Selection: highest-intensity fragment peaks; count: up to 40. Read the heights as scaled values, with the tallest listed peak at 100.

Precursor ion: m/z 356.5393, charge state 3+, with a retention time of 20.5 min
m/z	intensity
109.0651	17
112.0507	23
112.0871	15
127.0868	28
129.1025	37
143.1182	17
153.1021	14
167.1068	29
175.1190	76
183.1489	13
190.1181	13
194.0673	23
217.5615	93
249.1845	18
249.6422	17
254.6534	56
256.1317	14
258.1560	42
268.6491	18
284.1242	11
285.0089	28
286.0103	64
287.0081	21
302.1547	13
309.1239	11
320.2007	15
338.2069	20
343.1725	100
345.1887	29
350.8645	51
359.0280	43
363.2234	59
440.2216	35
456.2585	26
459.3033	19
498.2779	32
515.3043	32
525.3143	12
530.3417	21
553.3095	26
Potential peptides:
1. RE(+57.02)PLPSRR - 0.75
2. (+57.02)-REPLPSRR - 0.10
The peaks do not settle the modification site.
Measured neutral mass: 1066.596 Da
Assigned peaks, assuming the first: [(112.0871, "R-NH3 immonium"), (175.1190, "y1"), (249.6422, "y4-NH3++"), (256.1317, "internal E(+57.02)P-CO"), (258.1560, "y4++"), (284.1242, "internal E(+57.02)P"), (343.1725, "b2"), (350.8645, "p-NH3+++"), (363.2234, "y6++"), (440.2216, "b3"), (456.2585, "y7++"), (498.2779, "y4-NH3"), (515.3043, "y4"), (525.3143, "a4"), (553.3095, "b4")]

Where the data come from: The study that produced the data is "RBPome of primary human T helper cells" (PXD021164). Organism(s): Homo sapiens. Proteolysis: trypsin. Which instrument and fragmentation? Q Exactive HF and HCD.